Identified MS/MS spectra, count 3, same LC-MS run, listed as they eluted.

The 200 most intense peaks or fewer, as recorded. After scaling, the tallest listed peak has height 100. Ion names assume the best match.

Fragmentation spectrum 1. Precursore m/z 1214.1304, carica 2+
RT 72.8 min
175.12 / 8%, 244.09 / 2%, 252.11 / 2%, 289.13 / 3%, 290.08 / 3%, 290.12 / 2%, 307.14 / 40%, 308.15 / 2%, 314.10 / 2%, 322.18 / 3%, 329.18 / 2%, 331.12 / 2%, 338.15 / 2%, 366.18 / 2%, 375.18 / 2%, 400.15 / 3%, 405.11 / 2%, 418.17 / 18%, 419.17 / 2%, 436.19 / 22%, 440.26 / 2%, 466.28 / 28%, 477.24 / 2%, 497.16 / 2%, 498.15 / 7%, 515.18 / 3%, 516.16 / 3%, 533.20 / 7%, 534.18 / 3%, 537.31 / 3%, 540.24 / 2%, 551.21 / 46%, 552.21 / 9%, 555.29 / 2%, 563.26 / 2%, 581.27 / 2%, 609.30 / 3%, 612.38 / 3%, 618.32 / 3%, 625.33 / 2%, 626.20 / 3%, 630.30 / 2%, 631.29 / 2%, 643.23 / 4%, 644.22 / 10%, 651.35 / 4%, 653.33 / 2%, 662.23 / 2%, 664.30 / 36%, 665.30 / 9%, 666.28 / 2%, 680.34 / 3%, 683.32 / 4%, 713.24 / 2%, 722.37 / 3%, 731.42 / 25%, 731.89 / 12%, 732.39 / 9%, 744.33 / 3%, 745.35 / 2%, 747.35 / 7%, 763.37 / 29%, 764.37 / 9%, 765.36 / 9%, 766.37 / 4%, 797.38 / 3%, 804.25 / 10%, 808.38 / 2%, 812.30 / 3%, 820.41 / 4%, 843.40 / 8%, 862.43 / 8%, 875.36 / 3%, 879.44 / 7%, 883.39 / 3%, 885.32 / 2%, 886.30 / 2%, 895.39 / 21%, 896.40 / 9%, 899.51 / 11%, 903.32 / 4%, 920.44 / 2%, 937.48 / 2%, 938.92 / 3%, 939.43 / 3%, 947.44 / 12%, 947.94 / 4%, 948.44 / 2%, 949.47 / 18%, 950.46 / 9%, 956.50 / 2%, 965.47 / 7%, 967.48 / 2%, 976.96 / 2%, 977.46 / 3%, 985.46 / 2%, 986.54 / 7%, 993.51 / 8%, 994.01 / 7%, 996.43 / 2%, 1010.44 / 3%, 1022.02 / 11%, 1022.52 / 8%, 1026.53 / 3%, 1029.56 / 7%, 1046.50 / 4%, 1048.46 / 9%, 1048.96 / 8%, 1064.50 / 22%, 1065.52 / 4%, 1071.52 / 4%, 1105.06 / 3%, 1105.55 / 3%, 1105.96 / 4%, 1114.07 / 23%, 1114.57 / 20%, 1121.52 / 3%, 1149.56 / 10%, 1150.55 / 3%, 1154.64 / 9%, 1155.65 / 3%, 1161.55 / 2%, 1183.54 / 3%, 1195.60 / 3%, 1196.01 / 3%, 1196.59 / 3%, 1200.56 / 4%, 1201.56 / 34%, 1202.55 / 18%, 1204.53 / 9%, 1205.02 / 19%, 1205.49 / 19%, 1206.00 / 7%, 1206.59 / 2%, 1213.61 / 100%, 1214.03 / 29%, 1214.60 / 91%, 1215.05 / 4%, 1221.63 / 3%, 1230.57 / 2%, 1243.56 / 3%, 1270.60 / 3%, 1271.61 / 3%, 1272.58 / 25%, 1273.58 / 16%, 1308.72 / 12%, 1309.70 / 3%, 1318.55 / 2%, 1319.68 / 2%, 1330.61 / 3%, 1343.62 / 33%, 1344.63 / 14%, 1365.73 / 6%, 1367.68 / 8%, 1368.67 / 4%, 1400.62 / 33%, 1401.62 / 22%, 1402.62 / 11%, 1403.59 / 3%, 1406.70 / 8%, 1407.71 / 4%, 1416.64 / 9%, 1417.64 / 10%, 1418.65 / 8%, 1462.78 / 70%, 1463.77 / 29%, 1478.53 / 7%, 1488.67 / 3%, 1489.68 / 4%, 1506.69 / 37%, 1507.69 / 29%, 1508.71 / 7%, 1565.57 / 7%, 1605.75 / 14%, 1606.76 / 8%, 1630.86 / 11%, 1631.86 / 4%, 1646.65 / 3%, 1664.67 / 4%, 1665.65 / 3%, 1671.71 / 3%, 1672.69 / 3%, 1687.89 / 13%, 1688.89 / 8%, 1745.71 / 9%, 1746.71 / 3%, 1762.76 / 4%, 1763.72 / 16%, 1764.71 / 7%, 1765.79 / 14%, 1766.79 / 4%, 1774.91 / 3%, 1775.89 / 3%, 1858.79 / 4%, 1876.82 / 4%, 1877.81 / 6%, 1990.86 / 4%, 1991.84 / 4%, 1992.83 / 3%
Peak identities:
* 175.12 = y1 +R
* 466.28 = y4 +PPP
* 537.31 = y5 +A
* 731.42 = y7 +PP
* 899.51 = y9 +PA
* 986.54 = y10 +S
* 1154.64 = y12 +PA
* 1308.72 = y14 +PG
* 1365.73 = y15 +G
* 1462.78 = y16 +P
* 731.89 = y16++
* 1630.86 = y18 +PA
* 1687.89 = y19 +G
* 1774.91 = y20 +S
* 993.51 = y23++ +PGG
* 1022.02 = y24++ +G
* 1114.07 = y26++ +PS
* 653.33 = b8
* 797.38 = b10 +SG
* 965.47 = b12 +PA
* 879.44 = y20-NH3++
* 1105.06 = y26-H2O++
* 1105.55 = y26-NH3++
* 947.44 = b12-H2O
* 1775.89 = b22-H2O
* 625.33 = a8
* 477.24 = int(PAPGPG)
* 732.39 = y16++ M+1
* 948.44 = b12-H2O M+1
* 994.01 = y23++ M+1
* 1022.52 = y24++ M+1
* 1114.57 = y26++ M+1
* 1463.77 = y16 M+1
* 1631.86 = y18 M+1
* 1688.89 = y19 M+1
Assignment: ISPSGPGGSGPAPGPGPASPAPPAPPPR
How sure: 0.99

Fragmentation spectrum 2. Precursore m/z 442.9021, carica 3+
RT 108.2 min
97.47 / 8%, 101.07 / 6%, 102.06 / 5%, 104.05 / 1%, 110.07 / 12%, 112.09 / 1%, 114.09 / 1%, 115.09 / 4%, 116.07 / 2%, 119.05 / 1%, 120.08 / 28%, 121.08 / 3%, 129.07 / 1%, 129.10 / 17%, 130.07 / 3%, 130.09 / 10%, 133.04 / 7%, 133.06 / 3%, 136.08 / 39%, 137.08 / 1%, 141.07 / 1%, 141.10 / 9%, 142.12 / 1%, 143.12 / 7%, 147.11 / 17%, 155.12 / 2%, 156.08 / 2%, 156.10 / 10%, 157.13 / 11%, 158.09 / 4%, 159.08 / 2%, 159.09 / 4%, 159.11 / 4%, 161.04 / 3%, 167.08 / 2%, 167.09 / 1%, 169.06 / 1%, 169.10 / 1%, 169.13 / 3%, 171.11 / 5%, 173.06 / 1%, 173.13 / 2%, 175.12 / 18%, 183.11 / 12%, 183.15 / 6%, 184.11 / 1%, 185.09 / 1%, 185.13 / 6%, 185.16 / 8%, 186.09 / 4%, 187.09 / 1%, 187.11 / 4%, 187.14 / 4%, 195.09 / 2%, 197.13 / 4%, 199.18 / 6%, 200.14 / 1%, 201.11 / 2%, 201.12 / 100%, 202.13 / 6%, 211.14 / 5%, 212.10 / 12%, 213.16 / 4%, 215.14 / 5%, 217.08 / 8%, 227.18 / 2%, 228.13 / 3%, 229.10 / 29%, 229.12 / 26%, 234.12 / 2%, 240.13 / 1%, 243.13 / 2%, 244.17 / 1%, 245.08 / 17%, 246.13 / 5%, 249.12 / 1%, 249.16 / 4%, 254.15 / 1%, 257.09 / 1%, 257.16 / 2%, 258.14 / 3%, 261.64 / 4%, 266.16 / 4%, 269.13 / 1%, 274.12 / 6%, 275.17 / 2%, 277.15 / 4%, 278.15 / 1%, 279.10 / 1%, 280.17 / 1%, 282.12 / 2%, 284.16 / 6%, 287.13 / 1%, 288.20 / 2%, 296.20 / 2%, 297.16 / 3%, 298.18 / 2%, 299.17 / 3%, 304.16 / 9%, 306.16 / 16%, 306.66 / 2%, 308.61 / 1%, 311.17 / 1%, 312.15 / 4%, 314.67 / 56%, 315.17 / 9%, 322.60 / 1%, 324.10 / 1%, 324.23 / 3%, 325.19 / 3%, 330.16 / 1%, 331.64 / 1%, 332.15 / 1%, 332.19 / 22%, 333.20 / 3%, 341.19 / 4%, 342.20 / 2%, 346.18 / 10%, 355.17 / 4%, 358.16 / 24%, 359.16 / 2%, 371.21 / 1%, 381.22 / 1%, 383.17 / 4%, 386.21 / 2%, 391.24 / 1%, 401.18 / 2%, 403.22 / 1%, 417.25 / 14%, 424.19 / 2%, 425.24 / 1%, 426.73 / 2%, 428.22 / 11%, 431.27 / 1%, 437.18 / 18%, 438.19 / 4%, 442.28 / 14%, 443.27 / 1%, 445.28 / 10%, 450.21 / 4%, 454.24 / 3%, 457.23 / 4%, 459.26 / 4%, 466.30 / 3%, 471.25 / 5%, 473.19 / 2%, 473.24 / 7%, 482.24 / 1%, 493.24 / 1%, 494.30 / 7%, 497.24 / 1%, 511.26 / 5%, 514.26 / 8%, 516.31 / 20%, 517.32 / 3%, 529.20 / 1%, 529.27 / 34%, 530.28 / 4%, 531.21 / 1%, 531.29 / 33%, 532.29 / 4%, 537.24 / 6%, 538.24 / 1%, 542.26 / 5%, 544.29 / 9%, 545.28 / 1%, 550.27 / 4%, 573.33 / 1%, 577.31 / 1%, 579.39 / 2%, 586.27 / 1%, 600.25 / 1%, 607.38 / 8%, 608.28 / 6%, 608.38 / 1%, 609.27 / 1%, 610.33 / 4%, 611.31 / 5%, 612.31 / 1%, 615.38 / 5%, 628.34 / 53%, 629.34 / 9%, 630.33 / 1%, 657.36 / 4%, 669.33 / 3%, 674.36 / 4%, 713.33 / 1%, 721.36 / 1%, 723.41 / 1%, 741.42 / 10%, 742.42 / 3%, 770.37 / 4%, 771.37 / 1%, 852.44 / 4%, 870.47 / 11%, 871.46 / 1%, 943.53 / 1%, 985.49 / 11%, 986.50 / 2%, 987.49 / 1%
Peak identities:
* 147.11 = y1 +K
* 341.19 = y3 +GH
* 428.22 = y4 +S
* 529.27 = y5 +T
* 628.34 = y6 +V
* 314.67 = y6++
* 741.42 = y7 +L
* 371.21 = y7++
* 870.47 = y8 +E
* 985.49 = y9 +D
* 229.12 = b2 +DI
* 342.20 = b3 +I
* 457.23 = b4 +D
* 586.27 = b5 +E
* 129.10 = y1-H2O
* 130.09 = y1-NH3
* 266.16 = y2-H2O
* 511.26 = y5-H2O
* 610.33 = y6-H2O
* 611.31 = y6-NH3
* 306.16 = y6-NH3++
* 426.73 = y8-H2O++
* 201.12 = a2
* 282.12 = int(SGH)
* 358.16 = int(IDE)
* 383.17 = int(TSGH)
* 471.25 = int(IIDE)
* 102.06 = immonium E
* 110.07 = immonium H
* 202.13 = a2 M+1
* 306.66 = y6-NH3++ M+1
* 315.17 = y6++ M+1
* 359.16 = int(IDE) M+1
* 530.28 = y5 M+1
* 629.34 = y6 M+1
* 742.42 = y7 M+1
* 986.50 = y9 M+1
* 987.49 = y9 M+2
Assignment: DIIDELVTSGHK
How sure: 0.99
Apparently also in the isolation window: LYC[+57.0215]IYVAIGQK [z=3] - y2 275.17, b2 277.15, y3 332.19, b3 437.18, y4 445.28, y5 516.31, b4 550.27, b5 713.33

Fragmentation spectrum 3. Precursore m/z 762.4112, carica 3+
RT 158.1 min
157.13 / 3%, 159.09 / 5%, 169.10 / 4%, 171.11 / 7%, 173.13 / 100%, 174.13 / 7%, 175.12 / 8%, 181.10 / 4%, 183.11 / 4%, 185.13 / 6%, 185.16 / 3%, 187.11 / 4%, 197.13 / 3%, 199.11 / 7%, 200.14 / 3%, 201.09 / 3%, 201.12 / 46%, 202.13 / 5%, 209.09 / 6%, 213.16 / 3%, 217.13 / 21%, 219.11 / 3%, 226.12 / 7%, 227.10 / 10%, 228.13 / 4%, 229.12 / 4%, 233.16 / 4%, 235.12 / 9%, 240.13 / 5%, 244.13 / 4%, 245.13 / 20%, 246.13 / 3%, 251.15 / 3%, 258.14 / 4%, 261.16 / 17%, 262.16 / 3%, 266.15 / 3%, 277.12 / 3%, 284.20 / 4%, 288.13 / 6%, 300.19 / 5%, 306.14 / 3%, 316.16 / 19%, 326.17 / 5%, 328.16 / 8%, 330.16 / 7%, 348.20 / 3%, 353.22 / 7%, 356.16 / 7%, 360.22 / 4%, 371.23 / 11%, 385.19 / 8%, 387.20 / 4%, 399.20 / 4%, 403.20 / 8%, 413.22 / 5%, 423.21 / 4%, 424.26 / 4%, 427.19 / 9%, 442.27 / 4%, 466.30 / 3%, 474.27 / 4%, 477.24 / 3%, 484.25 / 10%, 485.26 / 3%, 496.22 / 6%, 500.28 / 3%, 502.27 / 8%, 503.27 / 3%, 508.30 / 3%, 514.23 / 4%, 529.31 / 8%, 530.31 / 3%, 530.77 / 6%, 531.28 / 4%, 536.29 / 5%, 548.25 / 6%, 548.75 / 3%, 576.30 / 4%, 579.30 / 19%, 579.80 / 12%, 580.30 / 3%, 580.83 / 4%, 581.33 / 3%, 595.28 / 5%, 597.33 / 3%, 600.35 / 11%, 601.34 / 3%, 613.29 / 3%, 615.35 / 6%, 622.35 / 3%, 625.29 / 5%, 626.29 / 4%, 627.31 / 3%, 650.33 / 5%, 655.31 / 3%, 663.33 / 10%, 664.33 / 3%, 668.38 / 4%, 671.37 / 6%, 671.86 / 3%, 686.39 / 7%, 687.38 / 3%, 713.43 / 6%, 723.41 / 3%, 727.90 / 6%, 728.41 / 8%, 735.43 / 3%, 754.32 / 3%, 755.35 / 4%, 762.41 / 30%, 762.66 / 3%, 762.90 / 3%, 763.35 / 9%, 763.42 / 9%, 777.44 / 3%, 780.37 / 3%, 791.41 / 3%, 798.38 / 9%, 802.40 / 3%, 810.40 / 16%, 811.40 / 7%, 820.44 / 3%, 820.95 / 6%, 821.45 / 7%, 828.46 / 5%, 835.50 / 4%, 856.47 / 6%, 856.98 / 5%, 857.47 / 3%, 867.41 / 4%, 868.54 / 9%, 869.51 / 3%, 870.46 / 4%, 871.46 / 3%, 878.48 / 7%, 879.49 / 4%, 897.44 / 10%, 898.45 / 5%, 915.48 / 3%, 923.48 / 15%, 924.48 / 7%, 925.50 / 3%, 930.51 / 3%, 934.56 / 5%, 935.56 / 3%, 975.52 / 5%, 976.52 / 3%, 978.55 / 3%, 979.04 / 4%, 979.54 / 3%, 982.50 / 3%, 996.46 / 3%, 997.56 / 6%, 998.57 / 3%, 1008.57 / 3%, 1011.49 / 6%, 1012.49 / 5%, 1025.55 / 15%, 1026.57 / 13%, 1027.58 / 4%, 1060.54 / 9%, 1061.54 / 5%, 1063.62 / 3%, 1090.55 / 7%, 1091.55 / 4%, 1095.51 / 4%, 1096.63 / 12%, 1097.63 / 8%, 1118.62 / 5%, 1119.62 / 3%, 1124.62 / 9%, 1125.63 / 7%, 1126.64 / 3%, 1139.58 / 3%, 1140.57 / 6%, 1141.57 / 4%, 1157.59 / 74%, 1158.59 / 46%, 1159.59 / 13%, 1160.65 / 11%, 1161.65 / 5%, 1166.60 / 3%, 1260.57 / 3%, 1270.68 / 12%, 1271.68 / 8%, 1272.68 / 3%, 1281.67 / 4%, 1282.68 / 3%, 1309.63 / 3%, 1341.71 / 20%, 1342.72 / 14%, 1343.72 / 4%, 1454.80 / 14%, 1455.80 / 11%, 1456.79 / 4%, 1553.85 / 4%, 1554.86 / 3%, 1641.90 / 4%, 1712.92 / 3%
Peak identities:
* 261.16 = y2 +NK
* 360.22 = y3 +V
* 576.30 = y5 +SE
* 663.33 = y6 +S
* 810.40 = y7 +F
* 923.48 = y8 +L
* 1060.54 = y9 +H
* 530.77 = y9++
* 1157.59 = y10 +P
* 579.30 = y10++
* 1270.68 = y11 +L
* 1341.71 = y12 +A
* 671.37 = y12++
* 1454.80 = y13 +I
* 727.90 = y13++
* 1553.85 = y14 +V
* 777.44 = y14++
* 820.95 = y15++ +S
* 856.47 = y16++ +A
* 201.12 = b2 +TV
* 330.16 = b3 +E
* 244.13 = y2-NH3
* 1139.58 = y10-H2O
* 1140.57 = y10-NH3
* 183.11 = b2-H2O
* 627.31 = b6-H2O
* 173.13 = a2
* 762.41 = parent+++
* 157.13 = int(IA-CO)
* 169.10 = int(SV-H2O)
* 185.13 = int(IA)
* 185.16 = int(VI-CO)
* 187.11 = int(SV)
* 199.11 = int(EP-CO)
* 209.09 = int(EP-H2O)
* 213.16 = int(VI)
* 217.13 = int(PF-CO)
* 219.11 = int(FA)
* 227.10 = int(EP)
* 229.12 = int(VE)
* 240.13 = int(ASV-H2O)
* 245.13 = int(PF)
* 251.15 = int(HL)
* 258.14 = int(ASV)
* 284.20 = int(VIA)
* 288.13 = int(FAS-H2O)
* 300.19 = int(SVI)
* 306.14 = int(FAS)
* 316.16 = int(PFA)
* 326.17 = int(VEP)
* 348.20 = int(LPH)
* 371.23 = int(ASVI)
* 403.20 = int(PFAS)
* 502.27 = int(PFASV)
* 615.35 = int(PFASVI)
* 174.13 = a2 M+1
* 202.13 = b2 M+1
* 246.13 = int(PF) M+1
* 262.16 = y2 M+1
* 503.27 = int(PFASV) M+1
* 531.28 = y9++ M+1
* 579.80 = y10++ M+1
* 580.30 = y10++ M+2
* 664.33 = y6 M+1
* 728.41 = y13++ M+1
* 811.40 = y7 M+1
* 821.45 = y15++ M+1
* 856.98 = y16++ M+1
* 857.47 = y16++ M+2
* 924.48 = y8 M+1
* 1061.54 = y9 M+1
* 1141.57 = y10-NH3 M+1
* 1158.59 = y10 M+1
* 1159.59 = y10 M+2
* 1271.68 = y11 M+1
* 1272.68 = y11 M+2
* 1342.72 = y12 M+1
* 1343.72 = y12 M+2
* 1455.80 = y13 M+1
* 1456.79 = y13 M+2
* 1554.86 = y14 M+1
Assignment: TVEPFASVIALPHLFSSEVNK
How sure: 0.99

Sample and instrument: The sample was taken from Mus musculus. Sample conditions: genotype: wild type. The sample was digested using trypsin. The spectra come from Q Exactive Plus, and fragmentation was by HCD.